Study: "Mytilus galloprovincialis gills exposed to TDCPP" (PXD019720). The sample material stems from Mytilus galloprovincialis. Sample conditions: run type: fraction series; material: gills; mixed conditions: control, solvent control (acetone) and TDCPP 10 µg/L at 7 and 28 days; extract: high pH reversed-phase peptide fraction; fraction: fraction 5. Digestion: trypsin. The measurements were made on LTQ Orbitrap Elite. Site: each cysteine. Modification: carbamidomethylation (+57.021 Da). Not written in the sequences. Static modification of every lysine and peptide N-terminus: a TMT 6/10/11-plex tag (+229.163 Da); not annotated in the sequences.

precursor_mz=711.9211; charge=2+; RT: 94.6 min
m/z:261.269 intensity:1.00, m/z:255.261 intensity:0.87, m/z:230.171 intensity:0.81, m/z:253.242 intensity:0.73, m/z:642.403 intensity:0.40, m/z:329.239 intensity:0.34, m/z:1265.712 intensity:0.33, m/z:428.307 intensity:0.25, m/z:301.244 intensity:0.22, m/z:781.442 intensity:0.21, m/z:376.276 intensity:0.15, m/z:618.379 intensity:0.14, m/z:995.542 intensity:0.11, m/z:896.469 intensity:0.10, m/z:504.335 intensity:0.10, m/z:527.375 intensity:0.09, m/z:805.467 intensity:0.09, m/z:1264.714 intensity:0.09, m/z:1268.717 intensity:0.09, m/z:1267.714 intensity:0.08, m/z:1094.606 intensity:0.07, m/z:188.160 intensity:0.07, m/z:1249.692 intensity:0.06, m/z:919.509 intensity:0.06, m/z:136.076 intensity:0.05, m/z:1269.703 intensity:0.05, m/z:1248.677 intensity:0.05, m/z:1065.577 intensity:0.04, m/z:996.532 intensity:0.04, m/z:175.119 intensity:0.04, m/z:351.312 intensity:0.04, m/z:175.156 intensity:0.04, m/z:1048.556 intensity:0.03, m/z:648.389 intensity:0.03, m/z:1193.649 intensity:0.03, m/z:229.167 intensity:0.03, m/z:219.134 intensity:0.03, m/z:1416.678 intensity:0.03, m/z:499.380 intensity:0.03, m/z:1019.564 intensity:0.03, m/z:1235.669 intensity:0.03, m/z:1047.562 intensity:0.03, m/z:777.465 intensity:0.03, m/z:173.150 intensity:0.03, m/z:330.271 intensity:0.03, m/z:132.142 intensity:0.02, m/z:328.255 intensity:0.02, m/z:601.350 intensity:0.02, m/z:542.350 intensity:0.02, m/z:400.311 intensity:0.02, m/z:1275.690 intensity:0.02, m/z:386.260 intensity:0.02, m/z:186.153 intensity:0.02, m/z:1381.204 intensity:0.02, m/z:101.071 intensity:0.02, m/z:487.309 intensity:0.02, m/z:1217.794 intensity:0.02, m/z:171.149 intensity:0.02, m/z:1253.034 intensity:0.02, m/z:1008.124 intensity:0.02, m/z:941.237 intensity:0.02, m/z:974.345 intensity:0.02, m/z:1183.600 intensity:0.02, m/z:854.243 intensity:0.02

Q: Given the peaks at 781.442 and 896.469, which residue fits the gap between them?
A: For a gap of 115.027, the match is aspartate (D), with residue mass 115.027.

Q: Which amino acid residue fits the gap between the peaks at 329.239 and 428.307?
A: The difference is 99.068, which corresponds to valine (V), residue mass 99.068.

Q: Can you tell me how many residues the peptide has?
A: Peptide length = 8 residues.

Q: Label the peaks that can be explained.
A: y1 376.276 | y2 504.335 | y3 618.379 | y4 781.442 | y5 896.469 | y6 995.542 | y7 1094.606 | b1 329.239 | b2 428.307 | b3 527.375 | b4 642.403 | b5 805.467 | b6 919.509 | b7 1047.562 | y2-NH3 487.309 | y3-NH3 601.350 | a1 301.244 | a2 400.311 | a3 499.380 | imm Q 101.071 | imm Y 136.076 | cleaved tag 230.171

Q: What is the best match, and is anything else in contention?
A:
1. VVVDYNQK, 99%